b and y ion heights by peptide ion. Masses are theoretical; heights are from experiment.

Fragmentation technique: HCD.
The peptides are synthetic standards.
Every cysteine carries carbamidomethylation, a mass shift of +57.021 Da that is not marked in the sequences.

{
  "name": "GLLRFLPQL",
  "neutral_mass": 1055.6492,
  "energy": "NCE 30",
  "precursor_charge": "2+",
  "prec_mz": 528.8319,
  "m_z": [132.102, 171.113, 260.160, 284.197, 350.729, 357.213, 399.255, 440.298, 463.285, 587.366, 700.450, 773.467, 886.551, 925.562],
  "intensity": [11, 8, 3, 65, 8, 34, 17, 5, 7, 9, 100, 2, 5, 18],
  "annotation": ["y1", "b2", "y2", "b3", "b6²⁺", "y3", "b7²⁺", "b4", "b8²⁺", "b5", "b6", "y6", "y7", "b8"]
}

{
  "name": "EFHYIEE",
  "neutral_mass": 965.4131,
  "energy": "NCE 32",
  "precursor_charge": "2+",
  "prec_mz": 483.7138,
  "m_z": [148.060, 277.103, 414.177, 577.241, 690.325, 819.367],
  "intensity": [100, 4, 79, 65, 23, 12],
  "annotation": ["y1", "y2", "b3", "b4", "b5", "b6"]
}

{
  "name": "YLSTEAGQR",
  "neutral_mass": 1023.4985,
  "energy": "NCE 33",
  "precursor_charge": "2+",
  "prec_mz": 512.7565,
  "m_z": [175.119, 277.155, 360.199, 364.187, 431.236, 560.279, 661.326, 748.358, 861.442],
  "intensity": [3, 18, 5, 2, 15, 10, 14, 100, 9],
  "annotation": ["y1", "b2", "y3", "b3", "y4", "y5", "y6", "y7", "y8"]
}

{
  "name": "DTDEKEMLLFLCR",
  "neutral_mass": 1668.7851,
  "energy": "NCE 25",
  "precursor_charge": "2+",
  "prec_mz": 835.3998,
  "m_z": [175.119, 332.109, 335.150, 448.234, 461.151, 595.302, 605.328, 669.849, 708.386, 718.289, 727.363, 777.886, 821.470, 849.329, 952.511, 962.414, 1075.498, 1081.553, 1209.648],
  "intensity": [38, 21, 25, 36, 30, 87, 49, 98, 81, 36, 41, 100, 53, 29, 77, 29, 36, 99, 20],
  "annotation": ["y1", "b3", "y2", "y3", "b4", "y4", "y9²⁺", "y10²⁺", "y5", "b6", "y11²⁺", "y12²⁺", "y6", "b7", "y7", "b8", "b9", "y8", "y9"]
}

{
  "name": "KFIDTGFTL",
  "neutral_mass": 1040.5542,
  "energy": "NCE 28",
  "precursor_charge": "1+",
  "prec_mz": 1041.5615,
  "m_z": [233.150, 276.171, 380.218, 389.255, 437.239, 504.282, 538.287, 605.329, 653.314, 662.351, 766.398, 809.419, 910.467, 913.467],
  "intensity": [5, 6, 2, 28, 2, 74, 6, 36, 10, 32, 12, 100, 71, 7],
  "annotation": ["y2", "b2", "y3", "b3", "y4", "b4", "y5", "b5", "y6", "b6", "y7", "b7", "b8", "y8"]
}

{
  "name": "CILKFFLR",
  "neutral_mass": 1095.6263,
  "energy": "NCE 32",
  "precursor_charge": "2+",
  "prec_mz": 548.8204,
  "m_z": [175.119, 274.122, 288.203, 355.721, 387.206, 412.263, 435.271, 468.805, 515.301, 582.340, 662.369, 710.435, 809.438, 823.519, 936.603],
  "intensity": [17, 54, 3, 5, 10, 8, 12, 4, 1, 55, 3, 56, 3, 100, 3],
  "annotation": ["y1", "b2", "y2", "y5²⁺", "b3", "y6²⁺", "y3", "y7²⁺", "b4", "y4", "b5", "y5", "b6", "y6", "y7"]
}